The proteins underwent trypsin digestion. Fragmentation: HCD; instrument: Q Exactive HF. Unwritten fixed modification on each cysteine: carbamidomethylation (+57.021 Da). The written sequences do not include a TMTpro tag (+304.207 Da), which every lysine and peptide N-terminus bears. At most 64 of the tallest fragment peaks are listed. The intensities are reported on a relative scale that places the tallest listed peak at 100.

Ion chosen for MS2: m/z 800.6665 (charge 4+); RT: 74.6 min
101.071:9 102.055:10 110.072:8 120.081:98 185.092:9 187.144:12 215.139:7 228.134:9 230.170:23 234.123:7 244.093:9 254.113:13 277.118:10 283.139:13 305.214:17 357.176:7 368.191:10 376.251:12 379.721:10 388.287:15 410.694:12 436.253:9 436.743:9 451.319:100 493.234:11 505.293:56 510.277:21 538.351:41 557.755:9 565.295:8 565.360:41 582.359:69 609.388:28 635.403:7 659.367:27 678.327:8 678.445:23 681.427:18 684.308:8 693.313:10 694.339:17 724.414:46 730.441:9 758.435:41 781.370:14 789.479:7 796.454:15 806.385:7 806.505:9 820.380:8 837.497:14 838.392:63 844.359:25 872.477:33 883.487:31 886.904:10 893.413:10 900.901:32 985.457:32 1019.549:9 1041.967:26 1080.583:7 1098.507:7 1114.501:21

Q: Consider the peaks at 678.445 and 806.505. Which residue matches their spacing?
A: Observed difference: 128.060. Matching residue: glutamine (Q). Residue mass: 128.059.

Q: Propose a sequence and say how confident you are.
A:
1. DEEQSPDWDSHGLPANIVVQLNK (confident, 99%)

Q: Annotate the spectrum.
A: y1 451.319, y2 565.360, y3 678.445, y4 806.505, b3 678.327, b4 806.385, b5 893.413, b12²⁺ 844.359, b13²⁺ 900.901, b16²⁺ 1041.967, b17²⁺ 1098.507, y4-NH3 789.479, internal PAN 283.139, Imm-Q 101.071, Imm-E 102.055, Imm-H 110.072, intact tag 305.214

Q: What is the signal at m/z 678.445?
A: That peak, m/z 678.445, is y3: the last 3 residues (LNK), charge 1+.

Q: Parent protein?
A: Protein TOC75-3, chloroplastic (TOC75-3, Q9STE8), residues 141 to 163 (not unique: other genes encoding it, 3).

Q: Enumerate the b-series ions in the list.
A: b3, b4, b5, b12, b13, b16 and b17.

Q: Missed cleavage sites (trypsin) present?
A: None present.